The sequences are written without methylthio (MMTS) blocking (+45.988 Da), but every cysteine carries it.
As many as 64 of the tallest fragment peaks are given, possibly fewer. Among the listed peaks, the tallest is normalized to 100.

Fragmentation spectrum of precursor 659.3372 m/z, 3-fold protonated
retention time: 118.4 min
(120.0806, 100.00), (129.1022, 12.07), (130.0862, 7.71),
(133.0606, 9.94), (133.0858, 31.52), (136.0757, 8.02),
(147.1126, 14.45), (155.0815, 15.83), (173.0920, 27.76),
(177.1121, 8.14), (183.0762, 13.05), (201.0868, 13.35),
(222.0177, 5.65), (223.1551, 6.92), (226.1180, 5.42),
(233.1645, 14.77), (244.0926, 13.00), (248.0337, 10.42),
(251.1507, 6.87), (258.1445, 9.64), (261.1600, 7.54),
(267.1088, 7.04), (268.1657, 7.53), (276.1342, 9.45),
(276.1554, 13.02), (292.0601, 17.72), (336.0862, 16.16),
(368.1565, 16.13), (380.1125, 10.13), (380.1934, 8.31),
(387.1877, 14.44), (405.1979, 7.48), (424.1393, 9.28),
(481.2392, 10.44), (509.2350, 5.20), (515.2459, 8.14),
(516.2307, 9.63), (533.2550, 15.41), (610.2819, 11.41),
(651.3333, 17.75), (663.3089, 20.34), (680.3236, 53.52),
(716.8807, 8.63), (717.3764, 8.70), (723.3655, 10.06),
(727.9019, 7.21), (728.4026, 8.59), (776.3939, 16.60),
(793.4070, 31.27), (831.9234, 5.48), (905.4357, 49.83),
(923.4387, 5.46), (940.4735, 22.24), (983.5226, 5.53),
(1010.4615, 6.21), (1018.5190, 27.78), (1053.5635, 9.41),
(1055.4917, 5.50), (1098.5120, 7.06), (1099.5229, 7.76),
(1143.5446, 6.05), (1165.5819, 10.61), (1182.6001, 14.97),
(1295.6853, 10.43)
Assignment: EAITEHIELFLFQEEK, near certain, 99%
PTMs: none | Calculated monoisotopic mass: 1974.9939 Da | Intensity explained: 71% | Bonds covered: 13 of 15 | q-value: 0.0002 | Measured neutral mass: 1974.990 Da | Order not fixed by the main ion series: E1-A2, T4-E5
Matched peaks: imm F (120.0806), y1-H2O (129.1022), y1-NH3 (130.0862), y1 (147.1126), a2 (173.0920), b2-H2O (183.0762), b2 (201.0868), HI-CO internal (223.1551), LF-CO internal (233.1645), HI internal (251.1507), y2-H2O (258.1445), LF internal (261.1600), EH internal (267.1088), FQ internal (276.1342), y2 (276.1554), TEH internal (368.1565), EHI internal (380.1934), y3-H2O (387.1877), y3 (405.1979), ITEH internal (481.2392), EHIE internal (509.2350), y4-H2O (515.2459), y4-NH3 (516.2307), y4 (533.2550), b6-H2O (663.3089), y5 (680.3236), y11^2 (716.8807), y11^2 13C (717.3764), b7-H2O (776.3939), y6 (793.4070), y13^2 (831.9234), b8-H2O (905.4357), b8 (923.4387), y7 (940.4735), b9-H2O (1018.5190), y8 (1053.5635), b10-H2O (1165.5819), y9 (1182.6001), y10 (1295.6853)

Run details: Sample organism: Marchantia polymorpha. Peptides were generated by digestion with trypsin. Precursors were fragmented using HCD; instrument: Orbitrap Exploris 480.